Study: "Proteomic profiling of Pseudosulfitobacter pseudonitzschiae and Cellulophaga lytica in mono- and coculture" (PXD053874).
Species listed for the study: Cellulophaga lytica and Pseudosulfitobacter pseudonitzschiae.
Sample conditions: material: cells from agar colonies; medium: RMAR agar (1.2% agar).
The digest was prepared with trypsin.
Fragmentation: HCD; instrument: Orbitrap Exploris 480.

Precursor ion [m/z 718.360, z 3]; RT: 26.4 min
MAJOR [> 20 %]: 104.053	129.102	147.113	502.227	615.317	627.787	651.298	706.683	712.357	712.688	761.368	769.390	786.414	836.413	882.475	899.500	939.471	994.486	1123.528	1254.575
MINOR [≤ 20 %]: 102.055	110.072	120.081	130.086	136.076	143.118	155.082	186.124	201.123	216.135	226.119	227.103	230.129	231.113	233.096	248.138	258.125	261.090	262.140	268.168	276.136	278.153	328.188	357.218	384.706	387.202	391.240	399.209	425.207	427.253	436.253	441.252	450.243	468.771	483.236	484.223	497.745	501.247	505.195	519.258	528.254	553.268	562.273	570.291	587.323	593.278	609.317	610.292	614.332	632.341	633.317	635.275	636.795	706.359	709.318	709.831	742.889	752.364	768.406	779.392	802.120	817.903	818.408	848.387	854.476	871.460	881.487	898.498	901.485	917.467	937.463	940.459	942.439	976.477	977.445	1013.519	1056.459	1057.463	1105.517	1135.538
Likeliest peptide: QFKDIPGIMEGTGKPEYDK, 0.99
Modifications: none
Formula: C96H149N23O31S
Theoretical neutral mass: 2152.0511 Da
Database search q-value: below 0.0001
Precursor neutral mass: 2152.058 Da
Residues the ladder does not order: Q1-F2, K3-D4, P6-G7, P15-E16
Peak labels: imm E = 102.055, imm M = 104.053, imm F = 120.081, y1-H2O = 129.102, y1-NH3 = 130.086, imm Y = 136.076, y1 = 147.113, int PG = 155.082, int GK = 186.124, int PE = 227.103, int ME-CO = 233.096, a2 = 248.138, b2-H2O = 258.125, int ME = 261.090, y2 = 262.140, int IPG = 268.168, b2 = 276.136, b7-H2O++ = 384.706, b3-NH3 = 387.202, int PGIM = 399.209, y3 = 425.207, b8-H2O++ = 441.252, y9++ = 497.745, b4-H2O = 501.247, b4-NH3 = 502.227, int PEYD = 505.195, b4 = 519.258, y10-H2O++ = 553.268, y10++ = 562.273, b5-H2O = 614.332, b5-NH3 = 615.317, y11++ = 627.787, b5 = 632.341, y5 = 651.298, precursor-H2O+++ = 712.357, precursor-NH3+++ = 712.688, b14-H2O++ = 742.889, y14-H2O++ = 752.364, y14++ = 761.368, b7-H2O = 768.406, b7-NH3 = 769.390, y6 = 779.392, b7 = 786.414, y15++ = 817.903, y7-H2O = 818.408, y7 = 836.413, b8-H2O = 881.487, b8-NH3 = 882.475, b8 = 899.500, y8 = 937.463, y17++ = 939.471, y9-H2O = 976.477, y9 = 994.486, b9-NH3 = 1013.519, y10-H2O = 1105.517, y10 = 1123.528, y11 = 1254.575